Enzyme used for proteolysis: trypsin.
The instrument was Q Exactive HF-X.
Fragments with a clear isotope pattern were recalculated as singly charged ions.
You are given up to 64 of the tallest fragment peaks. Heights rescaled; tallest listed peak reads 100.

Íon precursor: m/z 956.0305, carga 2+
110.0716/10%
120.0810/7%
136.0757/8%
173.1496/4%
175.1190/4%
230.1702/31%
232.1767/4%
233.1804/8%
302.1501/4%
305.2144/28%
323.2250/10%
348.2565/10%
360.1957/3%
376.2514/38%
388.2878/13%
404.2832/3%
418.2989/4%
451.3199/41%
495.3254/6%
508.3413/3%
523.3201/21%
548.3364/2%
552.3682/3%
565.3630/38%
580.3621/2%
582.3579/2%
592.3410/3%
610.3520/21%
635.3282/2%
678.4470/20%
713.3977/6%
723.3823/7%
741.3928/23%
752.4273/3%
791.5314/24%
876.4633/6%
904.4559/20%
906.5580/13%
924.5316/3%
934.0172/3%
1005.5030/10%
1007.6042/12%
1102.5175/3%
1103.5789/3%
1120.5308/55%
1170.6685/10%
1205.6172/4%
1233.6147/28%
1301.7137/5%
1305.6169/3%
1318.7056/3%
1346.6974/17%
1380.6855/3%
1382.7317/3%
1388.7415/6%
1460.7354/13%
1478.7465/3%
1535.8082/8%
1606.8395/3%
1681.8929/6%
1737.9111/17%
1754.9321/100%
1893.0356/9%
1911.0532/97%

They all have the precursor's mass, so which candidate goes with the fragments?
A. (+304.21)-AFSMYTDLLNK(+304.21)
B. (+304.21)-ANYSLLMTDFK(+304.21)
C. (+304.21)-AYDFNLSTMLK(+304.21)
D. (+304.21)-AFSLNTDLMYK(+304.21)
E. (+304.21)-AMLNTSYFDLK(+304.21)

The peptide is (+304.21)-AFSMYTDLLNK(+304.21) (A). A count of matched b and y ions gives 20 for A, 4 for B, 4 for C, 8 for D and 4 for E.

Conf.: 99%
Matched peaks:
- y1, 451.3199
- y2, 565.3630
- y3, 678.4470
- y4, 791.5314
- y5, 906.5580
- y6, 1007.6042
- y7, 1170.6685
- y8, 1301.7137
- y9, 1388.7415
- y10, 1535.8082
- b1, 376.2514
- b2, 523.3201
- b3, 610.3520
- b4, 741.3928
- b5, 904.4559
- b6, 1005.5030
- b7, 1120.5308
- b8, 1233.6147
- b9, 1346.6974
- b10, 1460.7354
- y2-NH3, 548.3364
- b3-H2O, 592.3410
- b4-H2O, 723.3823
- b7-H2O, 1102.5175
- a1, 348.2565
- a2, 495.3254
- a3, 582.3579
- a4, 713.3977
- a5, 876.4633
- a8, 1205.6172
- a9, 1318.7056
- precursor, 1911.0532
- imm F, 120.0810
- imm Y, 136.0757
- whole tag, 305.2144